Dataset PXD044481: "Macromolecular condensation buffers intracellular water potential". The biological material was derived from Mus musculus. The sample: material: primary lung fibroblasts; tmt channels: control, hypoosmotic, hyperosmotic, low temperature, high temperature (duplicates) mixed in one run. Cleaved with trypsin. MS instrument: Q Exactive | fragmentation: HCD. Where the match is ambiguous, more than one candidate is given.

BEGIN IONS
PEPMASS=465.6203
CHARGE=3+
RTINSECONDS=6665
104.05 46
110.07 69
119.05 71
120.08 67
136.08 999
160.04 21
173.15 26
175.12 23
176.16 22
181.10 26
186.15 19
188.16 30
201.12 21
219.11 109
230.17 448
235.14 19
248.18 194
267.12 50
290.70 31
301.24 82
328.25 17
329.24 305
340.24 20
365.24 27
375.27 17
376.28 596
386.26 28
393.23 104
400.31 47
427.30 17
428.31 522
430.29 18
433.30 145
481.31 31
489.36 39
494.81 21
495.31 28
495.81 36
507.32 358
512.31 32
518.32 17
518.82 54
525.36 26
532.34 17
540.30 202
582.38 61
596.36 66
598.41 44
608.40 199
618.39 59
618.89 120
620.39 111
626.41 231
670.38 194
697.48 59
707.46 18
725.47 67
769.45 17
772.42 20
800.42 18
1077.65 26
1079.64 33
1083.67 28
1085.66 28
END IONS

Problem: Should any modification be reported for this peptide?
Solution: Yes, this peptide carries a TMT 6/10/11-plex tag on the N-terminus and a TMT 6/10/11-plex tag on K8.

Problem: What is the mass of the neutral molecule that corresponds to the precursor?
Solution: Take the m/z, subtract 1.00728, multiply what remains by 3, and you get 1393.839 Da.

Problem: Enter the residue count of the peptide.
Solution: A total of 8 residues.

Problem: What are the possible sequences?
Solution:
  [+229.1629]-VVPTVYMK[+229.1629]: firm

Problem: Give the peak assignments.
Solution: 376.28 is y(1), 507.32 is y(2), 670.38 is y(3), 769.45 is y(4), 329.24 is b(1), 428.31 is b(2), 525.36 is b(3), 626.41 is b(4), 725.47 is b(5), 608.40 is b(4)-H2O, 707.46 is b(5)-H2O, 301.24 is a(1), 400.31 is a(2), 598.41 is a(4), 697.48 is a(5), 201.12 is int. TV, 104.05 is immonium M, 136.08 is immonium Y, 230.17 is intact tag